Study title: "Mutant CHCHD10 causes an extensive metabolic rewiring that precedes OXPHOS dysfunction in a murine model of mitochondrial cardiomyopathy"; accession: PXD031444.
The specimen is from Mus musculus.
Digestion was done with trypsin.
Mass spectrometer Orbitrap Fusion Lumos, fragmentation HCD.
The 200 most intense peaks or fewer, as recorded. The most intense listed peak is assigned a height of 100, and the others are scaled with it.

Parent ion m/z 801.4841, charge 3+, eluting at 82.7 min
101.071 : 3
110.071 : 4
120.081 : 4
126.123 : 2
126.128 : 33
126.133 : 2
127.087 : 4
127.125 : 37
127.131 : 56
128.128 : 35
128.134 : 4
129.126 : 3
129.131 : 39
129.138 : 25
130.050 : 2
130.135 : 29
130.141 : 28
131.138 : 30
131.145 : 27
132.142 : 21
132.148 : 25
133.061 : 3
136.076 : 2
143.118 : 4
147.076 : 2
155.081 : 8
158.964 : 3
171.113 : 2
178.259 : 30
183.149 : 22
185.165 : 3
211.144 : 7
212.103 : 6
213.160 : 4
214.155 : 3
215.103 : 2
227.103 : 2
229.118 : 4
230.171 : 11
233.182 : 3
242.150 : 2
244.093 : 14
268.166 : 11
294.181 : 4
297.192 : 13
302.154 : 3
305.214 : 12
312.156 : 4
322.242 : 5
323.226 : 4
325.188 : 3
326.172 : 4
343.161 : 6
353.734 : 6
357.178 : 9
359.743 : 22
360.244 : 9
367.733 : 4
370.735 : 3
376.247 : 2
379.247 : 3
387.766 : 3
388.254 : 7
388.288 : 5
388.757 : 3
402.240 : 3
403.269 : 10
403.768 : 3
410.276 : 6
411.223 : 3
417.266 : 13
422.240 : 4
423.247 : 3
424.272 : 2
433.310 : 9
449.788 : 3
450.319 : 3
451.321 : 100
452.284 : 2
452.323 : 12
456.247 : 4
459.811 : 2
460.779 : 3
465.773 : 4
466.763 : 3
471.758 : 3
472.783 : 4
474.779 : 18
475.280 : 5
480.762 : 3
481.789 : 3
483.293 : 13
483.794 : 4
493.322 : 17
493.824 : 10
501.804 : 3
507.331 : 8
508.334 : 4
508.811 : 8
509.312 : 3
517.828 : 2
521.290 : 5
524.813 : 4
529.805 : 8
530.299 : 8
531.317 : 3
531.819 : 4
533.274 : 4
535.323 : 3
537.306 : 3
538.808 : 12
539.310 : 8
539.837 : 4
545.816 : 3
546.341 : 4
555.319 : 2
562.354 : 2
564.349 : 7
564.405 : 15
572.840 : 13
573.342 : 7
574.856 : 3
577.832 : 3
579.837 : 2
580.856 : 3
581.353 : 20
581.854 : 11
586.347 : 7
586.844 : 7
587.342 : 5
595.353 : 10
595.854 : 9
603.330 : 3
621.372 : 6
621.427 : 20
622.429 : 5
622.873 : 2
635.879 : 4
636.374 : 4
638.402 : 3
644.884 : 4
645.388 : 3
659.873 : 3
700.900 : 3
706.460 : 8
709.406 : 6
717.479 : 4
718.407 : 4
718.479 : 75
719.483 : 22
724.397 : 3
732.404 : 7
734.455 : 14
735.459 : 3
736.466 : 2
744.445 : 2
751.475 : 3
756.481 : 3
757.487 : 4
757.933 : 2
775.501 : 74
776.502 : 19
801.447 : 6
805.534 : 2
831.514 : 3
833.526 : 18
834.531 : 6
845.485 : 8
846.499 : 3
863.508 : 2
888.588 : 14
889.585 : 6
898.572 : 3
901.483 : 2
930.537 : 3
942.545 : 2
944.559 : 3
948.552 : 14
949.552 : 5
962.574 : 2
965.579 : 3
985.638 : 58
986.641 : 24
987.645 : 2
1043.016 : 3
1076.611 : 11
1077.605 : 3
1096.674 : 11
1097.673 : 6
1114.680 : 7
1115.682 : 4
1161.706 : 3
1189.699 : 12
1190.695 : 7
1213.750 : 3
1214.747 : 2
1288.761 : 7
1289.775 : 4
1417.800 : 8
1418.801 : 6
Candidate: K[TMTpro]MGLVDQLVEPLGPGIK[TMTpro] (fairly high, 95%) or [TMTpro]-KMGLVDQLVEPLGPGIK[TMTpro] (very low, 5%)
Localization is not certain.
Theoretical neutral mass: 2401.4264 Da
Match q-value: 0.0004
Protein: Trifunctional enzyme subunit alpha, mitochondrial (Hadha, Q8BMS1)
Residues: 214-230
Organism: Mus musculus
Ions assigned under the best match: y1 at 451.321, y4 at 718.479, y5 at 775.501, y7 at 985.638, reporter ion at 127.131, reporter ion at 129.131, reporter ion at 127.125, reporter ion at 128.128, reporter ion at 126.128, reporter ion at 131.138, reporter ion at 130.135, reporter ion at 130.141, reporter ion at 131.145, reporter ion at 129.138, reporter ion at 132.148, y7 iso1 at 986.641, int(PL-CO) at 183.149, y4++ at 359.743, y4 iso1 at 719.483, reporter ion at 132.142, y3 at 621.427, y5 iso1 at 776.502, b6++ at 474.779, b5 at 833.526, y7++ at 493.322, y2 at 564.405, y6 at 888.588, b4 at 734.455, b6 at 948.552, int(DQ) at 244.093, b5++ at 417.266, y1 iso1 at 452.323, b7++ at 538.808, cleaved tag at 305.214, b8 at 1189.699, b7 at 1076.611, int(PLG) at 268.166, y8-H2O at 1096.674, b8++ at 595.353, y7++ iso1 at 493.824, b8++ iso1 at 595.854, y1-H2O at 433.310, int(DQL) at 357.178, y4++ iso1 at 360.244, b7-NH3++ at 530.299, b7++ iso1 at 539.310, int(GP) at 155.081, a4 at 706.460, b7-H2O++ at 529.805, b10 at 1417.800, b8 iso1 at 1190.695, int(PL) at 211.144, b2 at 564.349, b8-H2O++ iso1 at 586.844, b9 at 1288.761, y8 at 1114.680, y5++ at 388.254, b8-H2O++ at 586.347, int(VDQ) at 343.161, b3 at 621.372, b10 iso1 at 1418.801, y8-H2O iso1 at 1097.673, y6 iso1 at 889.585, b5 iso1 at 834.531, int(GPG) at 212.103, b10++ at 709.406, b6++ iso1 at 475.280, b8-H2O++ iso2 at 587.342, b6 iso1 at 949.552, y3 iso1 at 622.429, int(LV) at 213.160, y8 iso1 at 1115.682, b9-NH3++ at 636.374, reporter ion at 128.134, int(VE) at 229.118, b2-H2O at 546.341, b6-H2O++ at 465.773, b9-H2O++ at 635.879, b4++ at 367.733, int(GP-CO) at 127.087, int(LVDQ) at 456.247, b9 iso1 at 1289.775, int(VEP) at 326.172, b9++ at 644.884, int(GL-CO) at 143.118, int(PLGPG) at 422.240, y5++ iso1 at 388.757, int(LGPG) at 325.188, immonium Q at 101.071, b10-NH3++ at 700.900, reporter ion at 129.126, a8 at 1161.706, b7 iso1 at 1077.605, int(LV-CO) at 185.165, y9 at 1213.750, b6-H2O at 930.537, b9++ iso1 at 645.388, int(PLGPGI) at 535.323, int(QL-CO) at 214.155, int(MGL) at 302.154, b4 iso1 at 735.459, y7 iso2 at 987.645, int(VD) at 215.103, y9 iso1 at 1214.747, int(GL) at 171.113, reporter ion at 126.133, int(EP) at 227.103, a5 at 805.534, int(QL) at 242.150, reporter ion at 126.123, b11++ at 757.933, b4 iso2 at 736.466